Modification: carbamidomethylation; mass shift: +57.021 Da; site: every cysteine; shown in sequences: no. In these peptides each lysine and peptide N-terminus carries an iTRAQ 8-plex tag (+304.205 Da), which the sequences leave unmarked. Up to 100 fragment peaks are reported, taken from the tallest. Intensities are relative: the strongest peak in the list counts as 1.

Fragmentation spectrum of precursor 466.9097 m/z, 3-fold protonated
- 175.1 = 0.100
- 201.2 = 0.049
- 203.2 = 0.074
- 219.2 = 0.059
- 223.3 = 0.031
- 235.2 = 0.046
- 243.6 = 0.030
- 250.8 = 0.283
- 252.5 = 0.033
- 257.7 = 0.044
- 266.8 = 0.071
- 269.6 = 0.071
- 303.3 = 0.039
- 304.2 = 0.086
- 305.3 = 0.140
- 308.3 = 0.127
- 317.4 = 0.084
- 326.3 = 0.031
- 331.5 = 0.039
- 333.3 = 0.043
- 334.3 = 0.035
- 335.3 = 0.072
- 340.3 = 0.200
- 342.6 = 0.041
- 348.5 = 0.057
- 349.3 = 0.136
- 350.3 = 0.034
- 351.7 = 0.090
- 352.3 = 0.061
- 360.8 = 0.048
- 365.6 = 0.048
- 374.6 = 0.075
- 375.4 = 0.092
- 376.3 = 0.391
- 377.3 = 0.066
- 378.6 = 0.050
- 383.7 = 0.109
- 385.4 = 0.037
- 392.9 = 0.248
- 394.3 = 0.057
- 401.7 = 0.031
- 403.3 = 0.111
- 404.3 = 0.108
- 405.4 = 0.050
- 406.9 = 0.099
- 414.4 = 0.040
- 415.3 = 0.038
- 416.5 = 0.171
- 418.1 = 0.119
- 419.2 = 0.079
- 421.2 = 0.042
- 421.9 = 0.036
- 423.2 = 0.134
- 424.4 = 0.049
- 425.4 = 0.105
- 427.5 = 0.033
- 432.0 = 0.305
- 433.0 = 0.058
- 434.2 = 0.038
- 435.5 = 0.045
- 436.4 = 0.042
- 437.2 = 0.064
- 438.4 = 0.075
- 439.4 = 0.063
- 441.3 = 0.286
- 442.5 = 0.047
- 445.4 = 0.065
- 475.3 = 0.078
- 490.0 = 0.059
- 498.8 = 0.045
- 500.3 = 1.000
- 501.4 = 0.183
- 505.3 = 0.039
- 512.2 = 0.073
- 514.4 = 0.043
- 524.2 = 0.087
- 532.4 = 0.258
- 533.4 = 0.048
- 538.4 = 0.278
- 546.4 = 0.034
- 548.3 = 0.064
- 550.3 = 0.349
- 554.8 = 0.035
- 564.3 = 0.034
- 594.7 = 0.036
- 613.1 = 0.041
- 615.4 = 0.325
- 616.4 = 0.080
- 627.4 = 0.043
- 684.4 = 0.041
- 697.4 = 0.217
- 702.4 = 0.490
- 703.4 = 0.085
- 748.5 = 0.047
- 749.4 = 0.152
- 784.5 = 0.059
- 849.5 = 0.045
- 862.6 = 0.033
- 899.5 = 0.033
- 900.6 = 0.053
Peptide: ASSFSDPVER (0.99)
Modified residues: only the fixed ones | Theoretical neutral mass: 1397.7094 Da | Intensity explained: 51% | Bonds covered: 8 of 9 | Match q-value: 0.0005
Fragment annotation: y1 at 175.1, y4^2 at 250.8, y2 at 304.2, y5^2 at 308.3, y6^2 at 351.7, b1 at 376.3, b1+i at 377.3, b5-H2O^2 at 383.7, b5^2 at 392.9, y3 at 403.3, y7^2 at 425.4, b6-H2O^2 at 441.3, y4 at 500.3, y4+i at 501.4, b3-H2O at 532.4, b3-H2O+i at 533.4, b3 at 550.3, y5 at 615.4, y5+i at 616.4, b4 at 697.4, y6 at 702.4, y6+i at 703.4, b5 at 784.5, y7 at 849.5, b6 at 899.5

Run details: Taxon: Rattus rattus. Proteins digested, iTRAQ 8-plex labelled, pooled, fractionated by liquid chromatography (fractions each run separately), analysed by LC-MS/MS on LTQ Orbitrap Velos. Sample conditions: material: INS-1E insulinoma cells; strain: INS-1E. Peptides were produced with trypsin as the protease. The instrument in this experiment was LTQ Orbitrap Velos; ions were fragmented by CID. Expect fragment mass errors of up to 0.5 m/z.